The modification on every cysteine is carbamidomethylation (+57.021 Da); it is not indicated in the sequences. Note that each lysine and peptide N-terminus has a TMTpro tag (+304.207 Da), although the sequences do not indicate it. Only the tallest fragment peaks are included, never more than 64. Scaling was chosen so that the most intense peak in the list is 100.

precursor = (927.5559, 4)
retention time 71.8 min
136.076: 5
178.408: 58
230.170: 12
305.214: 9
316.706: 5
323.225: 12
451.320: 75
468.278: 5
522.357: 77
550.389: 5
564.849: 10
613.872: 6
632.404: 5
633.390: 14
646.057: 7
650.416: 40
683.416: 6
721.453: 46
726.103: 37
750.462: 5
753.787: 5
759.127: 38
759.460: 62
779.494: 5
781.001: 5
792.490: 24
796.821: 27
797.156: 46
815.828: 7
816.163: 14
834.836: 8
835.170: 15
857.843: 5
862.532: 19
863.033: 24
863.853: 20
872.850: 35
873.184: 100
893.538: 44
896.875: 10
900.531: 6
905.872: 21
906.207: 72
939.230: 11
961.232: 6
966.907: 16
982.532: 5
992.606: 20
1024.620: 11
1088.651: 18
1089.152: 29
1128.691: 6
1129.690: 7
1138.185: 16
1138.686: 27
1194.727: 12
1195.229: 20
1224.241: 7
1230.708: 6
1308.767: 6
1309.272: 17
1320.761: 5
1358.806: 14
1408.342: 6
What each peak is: 136.076 = Y immonium | 305.214 = tag ion | 451.320 = y1 | 468.278 = b1 | 522.357 = y2 | 564.849 = b4(2+) | 632.404 = y3-18 | 633.390 = y3-17 | 650.416 = y3 | 683.416 = b9(3+) | 721.453 = y4 | 726.103 = b10(3+) | 759.127 = b11(3+) | 759.460 = b11(3+) iso1 | 781.001 = b5(2+) | 792.490 = y5 | 796.821 = b12(3+) | 797.156 = b12(3+) iso1 | 815.828 = b13(3+) | 816.163 = b13(3+) iso1 | 834.836 = b14(3+) | 835.170 = b14(3+) iso1 | 862.532 = b6(2+) | 863.033 = b6(2+) iso1 | 872.850 = b15(3+) | 873.184 = b15(3+) iso1 | 893.538 = y6 | 905.872 = b16(3+) | 992.606 = y7 | 1024.620 = b9(2+) | 1088.651 = b10(2+) | 1089.152 = b10(2+) iso1 | 1128.691 = b4 | 1129.690 = b4 iso1 | 1138.185 = b11(2+) | 1138.686 = b11(2+) iso1 | 1194.727 = b12(2+) | 1195.229 = b12(2+) iso1 | 1308.767 = b15(2+) | 1309.272 = b15(2+) iso1
Proposed peptide: YIKDKYPNLQVIGGNVVTAAQAK
Match confidence: very strong
Modified residues: only the fixed ones; Elemental formula: C145[13C]28H284N34[15N]8O45; Bonds covered: 18 of 22; Species: Homo sapiens; Order not fixed by the main ion series: I2-D4, P7-L9

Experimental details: The sample was taken from Homo sapiens. Sample details: strain: HCT116; material: cell lysate; extract: soluble fraction after 48-58 °C heat gradient; multiplexed treatments: water control, O-acetyl-ADP-ribose, ADP-ribose, nicotinamide, NAD, AMP (1 mM each). Protein cleavage by trypsin. Spectra were recorded on Orbitrap Fusion Lumos using HCD fragmentation.